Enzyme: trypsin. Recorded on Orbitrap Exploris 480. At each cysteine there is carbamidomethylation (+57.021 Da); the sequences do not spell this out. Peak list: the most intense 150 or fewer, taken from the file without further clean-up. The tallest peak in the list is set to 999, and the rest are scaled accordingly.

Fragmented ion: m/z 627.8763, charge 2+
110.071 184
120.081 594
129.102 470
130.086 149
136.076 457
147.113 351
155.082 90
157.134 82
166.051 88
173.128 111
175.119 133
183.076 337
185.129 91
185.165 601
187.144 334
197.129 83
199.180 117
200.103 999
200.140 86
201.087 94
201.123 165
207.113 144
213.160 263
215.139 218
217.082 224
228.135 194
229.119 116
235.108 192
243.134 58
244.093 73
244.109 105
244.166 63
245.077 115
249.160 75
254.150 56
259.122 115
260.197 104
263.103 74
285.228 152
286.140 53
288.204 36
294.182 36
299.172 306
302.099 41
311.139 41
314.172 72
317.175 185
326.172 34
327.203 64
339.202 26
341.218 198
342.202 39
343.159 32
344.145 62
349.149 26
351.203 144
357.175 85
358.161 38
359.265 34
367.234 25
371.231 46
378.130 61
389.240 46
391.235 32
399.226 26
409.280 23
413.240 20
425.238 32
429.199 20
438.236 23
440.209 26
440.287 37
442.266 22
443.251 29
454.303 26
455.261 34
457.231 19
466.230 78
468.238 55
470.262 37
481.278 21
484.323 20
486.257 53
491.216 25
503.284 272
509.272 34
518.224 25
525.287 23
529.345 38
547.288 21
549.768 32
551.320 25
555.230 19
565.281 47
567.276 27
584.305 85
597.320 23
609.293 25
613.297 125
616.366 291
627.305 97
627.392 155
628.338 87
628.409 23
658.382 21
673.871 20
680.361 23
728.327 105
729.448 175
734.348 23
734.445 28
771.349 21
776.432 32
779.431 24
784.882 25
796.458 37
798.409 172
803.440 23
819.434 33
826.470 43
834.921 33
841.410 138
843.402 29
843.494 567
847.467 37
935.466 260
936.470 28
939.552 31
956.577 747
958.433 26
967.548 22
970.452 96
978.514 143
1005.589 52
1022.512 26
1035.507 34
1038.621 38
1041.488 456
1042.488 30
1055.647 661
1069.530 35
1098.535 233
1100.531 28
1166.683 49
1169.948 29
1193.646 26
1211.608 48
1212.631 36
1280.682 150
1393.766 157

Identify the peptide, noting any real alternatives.
AQVLNLLNELK
Certainty: 0.99

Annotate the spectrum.
b2 = 200.10, y8 = 956.58, y9 = 1055.65, y7 = 843.49, y1-18 = 129.10, y1 = 147.11, b2-17 = 183.08, b3 = 299.17, y5 = 616.37, y4 = 503.28, int QVL = 341.22, y6 = 729.45, y1-17 = 130.09, y2 = 260.20, int LNE = 357.18, int VLN = 327.20, y4-17 = 486.26, y10-17 = 1166.68, y3-18 = 371.23, y3 = 389.24, y7-17 = 826.47, y9-17 = 1038.62, int VLNL = 440.29, int LLNE = 470.26, b5-17 = 509.27, int QVLN = 455.26, y8-17 = 939.55, int LNLL = 454.30